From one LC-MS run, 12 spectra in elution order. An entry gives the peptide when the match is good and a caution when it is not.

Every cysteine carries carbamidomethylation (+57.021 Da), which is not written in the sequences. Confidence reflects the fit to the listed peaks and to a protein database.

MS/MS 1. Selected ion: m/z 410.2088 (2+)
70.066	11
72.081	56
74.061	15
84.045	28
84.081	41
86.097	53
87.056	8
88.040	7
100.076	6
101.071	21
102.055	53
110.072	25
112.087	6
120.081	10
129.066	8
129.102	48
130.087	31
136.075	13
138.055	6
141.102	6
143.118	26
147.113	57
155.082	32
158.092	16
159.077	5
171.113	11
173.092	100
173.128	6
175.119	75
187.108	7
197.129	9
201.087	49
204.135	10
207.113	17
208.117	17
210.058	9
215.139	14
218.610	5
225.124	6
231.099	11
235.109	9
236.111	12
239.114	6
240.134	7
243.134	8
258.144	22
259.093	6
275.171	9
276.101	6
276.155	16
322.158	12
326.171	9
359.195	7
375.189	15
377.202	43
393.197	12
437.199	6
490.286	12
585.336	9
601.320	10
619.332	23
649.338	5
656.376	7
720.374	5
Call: AEEITEK - fairly confident, 90%
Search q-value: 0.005
Precursor neutral mass: 818.403 Da
Order not fixed by the main ion series: A1-E2
Ion assignments:
70.066	11 (n/a)
72.081	56 (n/a)
74.061	15 (imm T)
84.045	28 (imm E-H2O)
84.081	41 (imm K-NH3)
86.097	53 (imm L/I)
87.056	8 (n/a)
88.040	7 (n/a)
100.076	6 (n/a)
101.071	21 (n/a)
102.055	53 (imm E)
110.072	25 (n/a)
112.087	6 (n/a)
120.081	10 (n/a)
129.066	8 (n/a)
129.102	48 (y(1)-H2O)
130.087	31 (y(1)-NH3)
136.075	13 (n/a)
138.055	6 (n/a)
141.102	6 (n/a)
143.118	26 (n/a)
147.113	57 (y(1))
155.082	32 (n/a)
158.092	16 (n/a)
159.077	5 (n/a)
171.113	11 (n/a)
173.092	100 (a(2))
173.128	6 (n/a)
175.119	75 (n/a)
187.108	7 (n/a)
197.129	9 (n/a)
201.087	49 (b(2))
204.135	10 (n/a)
207.113	17 (n/a)
208.117	17 (n/a)
210.058	9 (n/a)
215.139	14 (n/a)
218.610	5 (n/a)
225.124	6 (n/a)
231.099	11 (n/a)
235.109	9 (n/a)
236.111	12 (n/a)
239.114	6 (n/a)
240.134	7 (n/a)
243.134	8 (n/a)
258.144	22 (y(2)-H2O)
259.093	6 (n/a)
275.171	9 (n/a)
276.101	6 (n/a)
276.155	16 (y(2))
322.158	12 (n/a)
326.171	9 (n/a)
359.195	7 (y(3)-H2O)
375.189	15 (n/a)
377.202	43 (y(3))
393.197	12 (n/a)
437.199	6 (n/a)
490.286	12 (y(4))
585.336	9 (n/a)
601.320	10 (y(5)-H2O)
619.332	23 (y(5))
649.338	5 (n/a)
656.376	7 (n/a)
720.374	5 (n/a)

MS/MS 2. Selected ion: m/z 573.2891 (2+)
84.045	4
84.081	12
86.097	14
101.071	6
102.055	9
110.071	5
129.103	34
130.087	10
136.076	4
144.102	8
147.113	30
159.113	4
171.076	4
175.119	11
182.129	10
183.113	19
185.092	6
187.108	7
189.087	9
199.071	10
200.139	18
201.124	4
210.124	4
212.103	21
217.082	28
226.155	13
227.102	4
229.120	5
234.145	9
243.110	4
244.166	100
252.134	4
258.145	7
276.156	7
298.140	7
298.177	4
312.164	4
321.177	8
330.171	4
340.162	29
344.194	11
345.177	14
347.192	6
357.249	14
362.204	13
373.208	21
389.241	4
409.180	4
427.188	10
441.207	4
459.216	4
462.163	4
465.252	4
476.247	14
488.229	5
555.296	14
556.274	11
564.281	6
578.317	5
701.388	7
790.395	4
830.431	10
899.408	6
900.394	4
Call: ESVEEAKPEK - fairly confident, 95%
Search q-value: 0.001
Precursor neutral mass: 1144.564 Da
Order not fixed by the main ion series: E1-S2, E5-K7
Ion assignments:
84.045	4 (imm E-H2O)
84.081	12 (imm K-NH3)
86.097	14 (n/a)
101.071	6 (n/a)
102.055	9 (a(1))
110.071	5 (n/a)
129.103	34 (y(1)-H2O)
130.087	10 (y(1)-NH3)
136.076	4 (n/a)
144.102	8 (n/a)
147.113	30 (y(1))
159.113	4 (n/a)
171.076	4 (n/a)
175.119	11 (n/a)
182.129	10 (n/a)
183.113	19 (n/a)
185.092	6 (n/a)
187.108	7 (n/a)
189.087	9 (a(2))
199.071	10 (b(2)-H2O)
200.139	18 (n/a)
201.124	4 (n/a)
210.124	4 (n/a)
212.103	21 (n/a)
217.082	28 (b(2))
226.155	13 (n/a)
227.102	4 (n/a)
229.120	5 (n/a)
234.145	9 (n/a)
243.110	4 (n/a)
244.166	100 (n/a)
252.134	4 (n/a)
258.145	7 (y(2)-H2O)
276.156	7 (y(2))
298.140	7 (b(3)-H2O)
298.177	4 (n/a)
312.164	4 (n/a)
321.177	8 (n/a)
330.171	4 (n/a)
340.162	29 (n/a)
344.194	11 (n/a)
345.177	14 (n/a)
347.192	6 (n/a)
357.249	14 (n/a)
362.204	13 (n/a)
373.208	21 (y(3))
389.241	4 (n/a)
409.180	4 (n/a)
427.188	10 (b(4)-H2O)
441.207	4 (n/a)
459.216	4 (n/a)
462.163	4 (n/a)
465.252	4 (y(8)++)
476.247	14 (n/a)
488.229	5 (n/a)
555.296	14 (n/a)
556.274	11 (n/a)
564.281	6 (prec-H2O++)
578.317	5 (n/a)
701.388	7 (y(6))
790.395	4 (n/a)
830.431	10 (y(7))
899.408	6 (n/a)
900.394	4 (n/a)

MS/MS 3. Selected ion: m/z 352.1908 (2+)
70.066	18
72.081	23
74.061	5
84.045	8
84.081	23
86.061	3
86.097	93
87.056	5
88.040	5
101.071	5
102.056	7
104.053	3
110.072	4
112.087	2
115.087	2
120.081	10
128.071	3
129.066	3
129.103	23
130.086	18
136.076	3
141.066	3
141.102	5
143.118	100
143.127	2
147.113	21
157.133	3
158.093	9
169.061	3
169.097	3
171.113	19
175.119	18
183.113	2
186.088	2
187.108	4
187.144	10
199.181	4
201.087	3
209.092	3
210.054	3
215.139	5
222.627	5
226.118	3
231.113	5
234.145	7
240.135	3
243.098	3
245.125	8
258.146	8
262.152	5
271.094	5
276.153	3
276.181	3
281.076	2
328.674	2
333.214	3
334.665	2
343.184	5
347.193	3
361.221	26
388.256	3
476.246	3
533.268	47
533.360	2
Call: GLGDVSR - leaning, 80%
Precursor neutral mass: 702.367 Da
Ion assignments:
70.066	18 (n/a)
72.081	23 (imm V)
74.061	5 (n/a)
84.045	8 (n/a)
84.081	23 (n/a)
86.061	3 (n/a)
86.097	93 (imm L/I)
87.056	5 (n/a)
88.040	5 (imm D)
101.071	5 (n/a)
102.056	7 (n/a)
104.053	3 (n/a)
110.072	4 (n/a)
112.087	2 (imm R-NH3)
115.087	2 (n/a)
120.081	10 (n/a)
128.071	3 (n/a)
129.066	3 (n/a)
129.103	23 (n/a)
130.086	18 (n/a)
136.076	3 (n/a)
141.066	3 (n/a)
141.102	5 (n/a)
143.118	100 (a(2))
143.127	2 (n/a)
147.113	21 (n/a)
157.133	3 (n/a)
158.093	9 (y(1)-NH3)
169.061	3 (n/a)
169.097	3 (internal VS-H2O)
171.113	19 (b(2))
175.119	18 (y(1))
183.113	2 (n/a)
186.088	2 (n/a)
187.108	4 (internal VS)
187.144	10 (n/a)
199.181	4 (n/a)
201.087	3 (n/a)
209.092	3 (n/a)
210.054	3 (n/a)
215.139	5 (n/a)
222.627	5 (n/a)
226.118	3 (n/a)
231.113	5 (n/a)
234.145	7 (n/a)
240.135	3 (n/a)
243.098	3 (n/a)
245.125	8 (y(2)-NH3)
258.146	8 (n/a)
262.152	5 (y(2))
271.094	5 (n/a)
276.153	3 (n/a)
276.181	3 (n/a)
281.076	2 (n/a)
328.674	2 (n/a)
333.214	3 (n/a)
334.665	2 (n/a)
343.184	5 (prec-H2O++)
347.193	3 (n/a)
361.221	26 (y(3))
388.256	3 (n/a)
476.246	3 (y(4))
533.268	47 (y(5))
533.360	2 (n/a)

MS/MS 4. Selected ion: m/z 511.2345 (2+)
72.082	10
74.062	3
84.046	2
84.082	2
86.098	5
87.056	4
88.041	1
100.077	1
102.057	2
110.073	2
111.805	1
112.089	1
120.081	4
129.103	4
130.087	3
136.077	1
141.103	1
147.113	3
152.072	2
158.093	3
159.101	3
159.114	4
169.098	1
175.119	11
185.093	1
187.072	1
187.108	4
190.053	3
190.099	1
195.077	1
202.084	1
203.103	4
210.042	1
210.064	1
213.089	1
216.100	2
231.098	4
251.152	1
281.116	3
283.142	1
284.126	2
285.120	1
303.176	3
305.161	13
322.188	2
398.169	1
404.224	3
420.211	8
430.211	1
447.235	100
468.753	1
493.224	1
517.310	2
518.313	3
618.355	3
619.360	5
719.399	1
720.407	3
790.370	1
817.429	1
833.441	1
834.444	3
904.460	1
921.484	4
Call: no reliable match
Precursor neutral mass: 1020.454 Da

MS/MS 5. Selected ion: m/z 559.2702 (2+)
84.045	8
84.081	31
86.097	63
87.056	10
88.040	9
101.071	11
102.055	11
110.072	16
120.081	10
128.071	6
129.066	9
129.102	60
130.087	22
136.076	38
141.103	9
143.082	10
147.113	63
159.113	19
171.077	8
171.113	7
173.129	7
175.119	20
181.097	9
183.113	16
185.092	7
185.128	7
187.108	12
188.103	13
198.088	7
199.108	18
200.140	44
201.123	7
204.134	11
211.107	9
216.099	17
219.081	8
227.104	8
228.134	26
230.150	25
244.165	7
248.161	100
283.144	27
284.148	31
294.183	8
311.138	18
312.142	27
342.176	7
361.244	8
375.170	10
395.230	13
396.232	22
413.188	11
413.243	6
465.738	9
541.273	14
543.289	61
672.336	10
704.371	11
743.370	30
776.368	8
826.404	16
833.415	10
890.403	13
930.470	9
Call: NLM(ox)AEPSPSR - leaning, 80%
Precursor neutral mass: 1116.526 Da
Ion assignments:
84.045	8 (imm E-H2O)
84.081	31 (n/a)
86.097	63 (imm L/I)
87.056	10 (a(1))
88.040	9 (n/a)
101.071	11 (n/a)
102.055	11 (imm E)
110.072	16 (n/a)
120.081	10 (n/a)
128.071	6 (n/a)
129.066	9 (n/a)
129.102	60 (n/a)
130.087	22 (n/a)
136.076	38 (n/a)
141.103	9 (n/a)
143.082	10 (n/a)
147.113	63 (n/a)
159.113	19 (n/a)
171.077	8 (n/a)
171.113	7 (n/a)
173.129	7 (n/a)
175.119	20 (y(1))
181.097	9 (n/a)
183.113	16 (n/a)
185.092	7 (n/a)
185.128	7 (n/a)
187.108	12 (n/a)
188.103	13 (n/a)
198.088	7 (n/a)
199.108	18 (n/a)
200.140	44 (a(2))
201.123	7 (n/a)
204.134	11 (n/a)
211.107	9 (b(2)-NH3)
216.099	17 (n/a)
219.081	8 (n/a)
227.104	8 (n/a)
228.134	26 (b(2))
230.150	25 (n/a)
244.165	7 (n/a)
248.161	100 (n/a)
283.144	27 (n/a)
284.148	31 (n/a)
294.183	8 (n/a)
311.138	18 (n/a)
312.142	27 (n/a)
342.176	7 (y(3)-NH3)
361.244	8 (n/a)
375.170	10 (b(3))
395.230	13 (n/a)
396.232	22 (n/a)
413.188	11 (n/a)
413.243	6 (n/a)
465.738	9 (n/a)
541.273	14 (n/a)
543.289	61 (y(5))
672.336	10 (y(6))
704.371	11 (n/a)
743.370	30 (y(7))
776.368	8 (n/a)
826.404	16 (y(8)-CH4SO)
833.415	10 (n/a)
890.403	13 (y(8))
930.470	9 (n/a)

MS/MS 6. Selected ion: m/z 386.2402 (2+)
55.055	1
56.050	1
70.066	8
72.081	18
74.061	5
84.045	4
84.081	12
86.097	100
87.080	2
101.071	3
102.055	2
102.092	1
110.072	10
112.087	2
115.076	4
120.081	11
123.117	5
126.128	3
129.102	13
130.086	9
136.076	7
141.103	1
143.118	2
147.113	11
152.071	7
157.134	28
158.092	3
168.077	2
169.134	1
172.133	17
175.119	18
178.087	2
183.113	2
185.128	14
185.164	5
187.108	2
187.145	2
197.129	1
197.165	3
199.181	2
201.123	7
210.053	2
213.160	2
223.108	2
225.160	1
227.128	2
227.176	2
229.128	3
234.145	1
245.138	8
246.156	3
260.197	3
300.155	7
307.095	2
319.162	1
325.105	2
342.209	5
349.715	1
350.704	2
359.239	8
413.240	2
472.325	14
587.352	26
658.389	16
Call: LADIIAR - tentative, 45%; or LADLLAR - tentative, 45%
Precursor neutral mass: 770.466 Da
Ion assignments under the best match:
55.055	1 (n/a)
56.050	1 (n/a)
70.066	8 (n/a)
72.081	18 (n/a)
74.061	5 (n/a)
84.045	4 (n/a)
84.081	12 (n/a)
86.097	100 (imm L/I)
87.080	2 (n/a)
101.071	3 (n/a)
102.055	2 (n/a)
102.092	1 (n/a)
110.072	10 (n/a)
112.087	2 (imm R-NH3)
115.076	4 (n/a)
120.081	11 (n/a)
123.117	5 (n/a)
126.128	3 (n/a)
129.102	13 (n/a)
130.086	9 (n/a)
136.076	7 (n/a)
141.103	1 (n/a)
143.118	2 (n/a)
147.113	11 (n/a)
152.071	7 (n/a)
157.134	28 (a(2))
158.092	3 (y(1)-NH3)
168.077	2 (n/a)
169.134	1 (n/a)
172.133	17 (n/a)
175.119	18 (y(1))
178.087	2 (n/a)
183.113	2 (n/a)
185.128	14 (b(2))
185.164	5 (n/a)
187.108	2 (n/a)
187.145	2 (n/a)
197.129	1 (n/a)
197.165	3 (n/a)
199.181	2 (internal II-CO)
201.123	7 (n/a)
210.053	2 (n/a)
213.160	2 (n/a)
223.108	2 (n/a)
225.160	1 (n/a)
227.128	2 (n/a)
227.176	2 (internal II)
229.128	3 (y(2)-NH3)
234.145	1 (n/a)
245.138	8 (n/a)
246.156	3 (y(2))
260.197	3 (n/a)
300.155	7 (b(3))
307.095	2 (n/a)
319.162	1 (n/a)
325.105	2 (n/a)
342.209	5 (n/a)
349.715	1 (n/a)
350.704	2 (n/a)
359.239	8 (y(3))
413.240	2 (b(4))
472.325	14 (y(4))
587.352	26 (y(5))
658.389	16 (y(6))

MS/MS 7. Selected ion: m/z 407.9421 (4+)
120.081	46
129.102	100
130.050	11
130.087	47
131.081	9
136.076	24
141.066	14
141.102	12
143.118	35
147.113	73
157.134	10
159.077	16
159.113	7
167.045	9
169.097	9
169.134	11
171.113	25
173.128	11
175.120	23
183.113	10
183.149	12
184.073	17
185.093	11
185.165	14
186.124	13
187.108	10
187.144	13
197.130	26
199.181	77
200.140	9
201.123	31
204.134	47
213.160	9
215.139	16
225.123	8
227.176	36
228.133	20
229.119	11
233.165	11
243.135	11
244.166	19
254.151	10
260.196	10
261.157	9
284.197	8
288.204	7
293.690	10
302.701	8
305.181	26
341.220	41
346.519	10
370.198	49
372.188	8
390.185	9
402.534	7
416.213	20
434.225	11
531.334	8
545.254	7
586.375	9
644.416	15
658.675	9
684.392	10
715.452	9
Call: unidentified
Precursor neutral mass: 1627.739 Da

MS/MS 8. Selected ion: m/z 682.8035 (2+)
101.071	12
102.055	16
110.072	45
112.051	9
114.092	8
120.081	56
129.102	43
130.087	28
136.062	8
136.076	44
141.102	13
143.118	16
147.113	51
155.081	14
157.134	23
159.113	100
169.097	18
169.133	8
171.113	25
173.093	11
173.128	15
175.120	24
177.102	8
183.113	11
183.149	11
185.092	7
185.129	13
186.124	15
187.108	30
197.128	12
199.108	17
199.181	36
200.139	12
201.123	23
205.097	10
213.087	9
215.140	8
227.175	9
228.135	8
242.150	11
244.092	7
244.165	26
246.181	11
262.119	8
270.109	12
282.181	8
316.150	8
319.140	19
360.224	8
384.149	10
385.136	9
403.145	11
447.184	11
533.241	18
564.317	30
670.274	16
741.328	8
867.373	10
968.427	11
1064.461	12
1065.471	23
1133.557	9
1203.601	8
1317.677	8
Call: none found
Precursor neutral mass: 1363.592 Da

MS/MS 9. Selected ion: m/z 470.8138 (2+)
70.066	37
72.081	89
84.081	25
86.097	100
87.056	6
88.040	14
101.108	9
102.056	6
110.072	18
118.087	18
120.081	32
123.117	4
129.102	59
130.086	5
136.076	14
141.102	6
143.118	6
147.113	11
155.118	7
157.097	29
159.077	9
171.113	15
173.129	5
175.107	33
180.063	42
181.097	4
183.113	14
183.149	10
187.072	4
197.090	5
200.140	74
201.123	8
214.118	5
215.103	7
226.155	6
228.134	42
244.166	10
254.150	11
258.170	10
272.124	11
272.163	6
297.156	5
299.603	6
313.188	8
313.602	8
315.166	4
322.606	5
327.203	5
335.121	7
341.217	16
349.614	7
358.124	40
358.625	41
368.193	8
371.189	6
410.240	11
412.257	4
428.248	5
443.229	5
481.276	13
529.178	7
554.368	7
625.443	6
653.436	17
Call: KIVVGGVIGV - leaning, 75%
Precursor neutral mass: 939.613 Da
Ion assignments:
70.066	37 (n/a)
72.081	89 (imm V)
84.081	25 (imm K-NH3)
86.097	100 (imm L/I)
87.056	6 (n/a)
88.040	14 (n/a)
101.108	9 (a(1))
102.056	6 (n/a)
110.072	18 (n/a)
118.087	18 (y(1))
120.081	32 (n/a)
123.117	4 (n/a)
129.102	59 (n/a)
130.086	5 (n/a)
136.076	14 (n/a)
141.102	6 (n/a)
143.118	6 (n/a)
147.113	11 (n/a)
155.118	7 (n/a)
157.097	29 (y(2)-H2O)
159.077	9 (n/a)
171.113	15 (n/a)
173.129	5 (n/a)
175.107	33 (y(2))
180.063	42 (n/a)
181.097	4 (n/a)
183.113	14 (n/a)
183.149	10 (n/a)
187.072	4 (n/a)
197.090	5 (n/a)
200.140	74 (n/a)
201.123	8 (n/a)
214.118	5 (internal VGG)
215.103	7 (n/a)
226.155	6 (n/a)
228.134	42 (n/a)
244.166	10 (n/a)
254.150	11 (n/a)
258.170	10 (n/a)
272.124	11 (n/a)
272.163	6 (n/a)
297.156	5 (n/a)
299.603	6 (n/a)
313.188	8 (internal VVGG)
313.602	8 (n/a)
315.166	4 (n/a)
322.606	5 (n/a)
327.203	5 (internal GGVI)
335.121	7 (n/a)
341.217	16 (n/a)
349.614	7 (n/a)
358.124	40 (n/a)
358.625	41 (n/a)
368.193	8 (n/a)
371.189	6 (n/a)
410.240	11 (n/a)
412.257	4 (n/a)
428.248	5 (n/a)
443.229	5 (n/a)
481.276	13 (n/a)
529.178	7 (n/a)
554.368	7 (b(6))
625.443	6 (a(7))
653.436	17 (b(7))

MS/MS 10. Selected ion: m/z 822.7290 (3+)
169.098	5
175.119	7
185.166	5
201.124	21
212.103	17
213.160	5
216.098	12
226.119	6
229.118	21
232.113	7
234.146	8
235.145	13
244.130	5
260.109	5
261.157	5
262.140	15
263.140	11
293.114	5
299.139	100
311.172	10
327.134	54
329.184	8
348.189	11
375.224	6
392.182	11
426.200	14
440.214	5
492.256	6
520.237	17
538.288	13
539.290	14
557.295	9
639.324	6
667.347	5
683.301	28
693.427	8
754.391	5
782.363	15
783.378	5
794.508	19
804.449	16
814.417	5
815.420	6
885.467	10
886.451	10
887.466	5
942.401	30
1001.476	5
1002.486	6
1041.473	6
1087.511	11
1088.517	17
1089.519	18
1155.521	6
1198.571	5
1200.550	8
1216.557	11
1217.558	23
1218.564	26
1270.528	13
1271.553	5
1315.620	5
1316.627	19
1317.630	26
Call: unassigned
Precursor neutral mass: 2465.165 Da

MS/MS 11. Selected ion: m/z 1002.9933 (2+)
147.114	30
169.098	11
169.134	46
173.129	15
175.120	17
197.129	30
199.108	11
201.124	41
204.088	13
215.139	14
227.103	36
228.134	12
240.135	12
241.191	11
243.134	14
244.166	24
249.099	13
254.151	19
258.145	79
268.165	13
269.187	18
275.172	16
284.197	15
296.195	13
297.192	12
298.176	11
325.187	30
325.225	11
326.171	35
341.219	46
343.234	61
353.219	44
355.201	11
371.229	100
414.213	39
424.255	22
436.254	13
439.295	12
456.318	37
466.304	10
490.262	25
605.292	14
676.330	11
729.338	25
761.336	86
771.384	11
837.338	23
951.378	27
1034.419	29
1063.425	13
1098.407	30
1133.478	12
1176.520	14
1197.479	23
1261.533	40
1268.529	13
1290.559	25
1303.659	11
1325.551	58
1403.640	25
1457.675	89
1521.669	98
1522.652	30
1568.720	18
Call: unknown
Precursor neutral mass: 2003.972 Da

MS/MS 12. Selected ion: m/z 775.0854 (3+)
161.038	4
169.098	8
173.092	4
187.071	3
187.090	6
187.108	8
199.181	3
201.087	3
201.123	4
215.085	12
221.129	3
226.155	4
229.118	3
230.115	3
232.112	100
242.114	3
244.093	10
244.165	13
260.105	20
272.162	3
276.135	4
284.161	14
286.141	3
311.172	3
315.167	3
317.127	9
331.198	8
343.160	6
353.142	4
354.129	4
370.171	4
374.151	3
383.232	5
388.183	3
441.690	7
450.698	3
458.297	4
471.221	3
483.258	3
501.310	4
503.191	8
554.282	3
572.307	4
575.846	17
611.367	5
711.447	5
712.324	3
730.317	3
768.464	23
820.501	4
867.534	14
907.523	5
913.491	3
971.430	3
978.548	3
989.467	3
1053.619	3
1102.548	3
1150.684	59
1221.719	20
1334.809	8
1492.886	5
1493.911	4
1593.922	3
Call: unassigned
Precursor neutral mass: 2322.234 Da

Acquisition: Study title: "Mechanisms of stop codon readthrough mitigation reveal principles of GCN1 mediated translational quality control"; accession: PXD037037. The study's record names Caenorhabditis elegans and Homo sapiens. Enzymatic digestion was performed using trypsin. Measured on Q Exactive HF (HCD).